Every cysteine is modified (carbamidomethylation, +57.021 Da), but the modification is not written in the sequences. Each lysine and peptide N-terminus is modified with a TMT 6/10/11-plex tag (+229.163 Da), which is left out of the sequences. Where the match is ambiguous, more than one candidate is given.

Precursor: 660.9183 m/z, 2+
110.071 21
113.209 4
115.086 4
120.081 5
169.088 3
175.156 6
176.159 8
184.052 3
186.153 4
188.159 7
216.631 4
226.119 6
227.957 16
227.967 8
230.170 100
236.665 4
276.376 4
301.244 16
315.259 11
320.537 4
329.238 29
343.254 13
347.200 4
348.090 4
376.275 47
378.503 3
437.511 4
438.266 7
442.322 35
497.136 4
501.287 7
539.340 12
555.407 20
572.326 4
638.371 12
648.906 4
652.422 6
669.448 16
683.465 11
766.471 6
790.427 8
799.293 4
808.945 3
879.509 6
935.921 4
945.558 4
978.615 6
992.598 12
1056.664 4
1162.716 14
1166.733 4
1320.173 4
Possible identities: {"VLLQFDK": "good, 90%"}
Protein's organism: Drosophila melanogaster
Observed mass: 1319.822 Da
Fragment assignments: 120.08 imm. F, 230.17 intact tag, 301.24 a1, 329.24 b1, 376.28 y1, 442.32 b2, 555.41 b3, 638.37 y3, 683.47 b4, 879.51 y5, 945.56 b6, 992.60 y6

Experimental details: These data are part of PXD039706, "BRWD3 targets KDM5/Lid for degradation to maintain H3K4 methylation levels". The sample under study is from Drosophila melanogaster. The sample: material: embryos; time: 18-24 h after egg laying; extract: anti-HA immunoprecipitation; mixed conditions: BRWD3-HA IP and Oregon-R control IP, 3 replicates each. Protease: trypsin. Instrument: Orbitrap Fusion; fragmentation: HCD.